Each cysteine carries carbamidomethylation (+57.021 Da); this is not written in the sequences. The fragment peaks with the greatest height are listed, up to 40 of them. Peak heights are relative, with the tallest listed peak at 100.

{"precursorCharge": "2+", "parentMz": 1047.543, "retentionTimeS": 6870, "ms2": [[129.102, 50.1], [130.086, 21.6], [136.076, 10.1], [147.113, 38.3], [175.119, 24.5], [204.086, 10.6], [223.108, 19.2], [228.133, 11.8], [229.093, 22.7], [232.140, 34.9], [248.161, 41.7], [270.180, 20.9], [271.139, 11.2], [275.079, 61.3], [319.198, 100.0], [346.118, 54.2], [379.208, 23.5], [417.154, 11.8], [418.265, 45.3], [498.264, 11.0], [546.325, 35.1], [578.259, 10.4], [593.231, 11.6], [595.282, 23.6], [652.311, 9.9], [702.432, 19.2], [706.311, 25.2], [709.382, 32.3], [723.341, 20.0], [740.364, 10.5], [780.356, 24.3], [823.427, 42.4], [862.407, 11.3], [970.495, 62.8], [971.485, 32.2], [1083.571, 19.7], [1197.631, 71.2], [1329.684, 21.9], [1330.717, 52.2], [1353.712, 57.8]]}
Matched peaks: y1-H2O (129.102), y1-NH3 (130.086), imm(Y) (136.076), y1 (147.113), NI internal (228.133), NN internal (229.093), y2 (248.161), b3 (270.180), GVN internal (271.139), y3 (319.198), y4 (418.265), b5 (498.264), y5 (546.325), b6-NH3 (595.282), y6 (709.382), b7-NH3 (723.341), b7 (740.364), b8-NH3 (780.356), y7 (823.427), y8 (970.495), y9 (1083.571), y10 (1197.631), y12 (1353.712)
Match: LGVNNNQGVNIFNYQVATK selected as M+1
Match confidence: 0.90
Molecular formula: C92H145N27O29 | Matched intensity: 64% | Cleavages seen: 13 of 18 | Protein's organism: Homo sapiens

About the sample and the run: This one is from Homo sapiens. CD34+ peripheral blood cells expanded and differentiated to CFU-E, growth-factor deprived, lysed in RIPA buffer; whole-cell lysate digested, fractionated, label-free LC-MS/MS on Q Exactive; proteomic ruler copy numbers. Experimental condition: strain: primary erythroid progenitor (CFU-E) cells; material: whole cell lysate; clinical group: healthy donor; treatment: unstimulated, growth factor deprived; method: label-free LC-MS/MS, Q Exactive. Digest: trypsin. These are HCD spectra.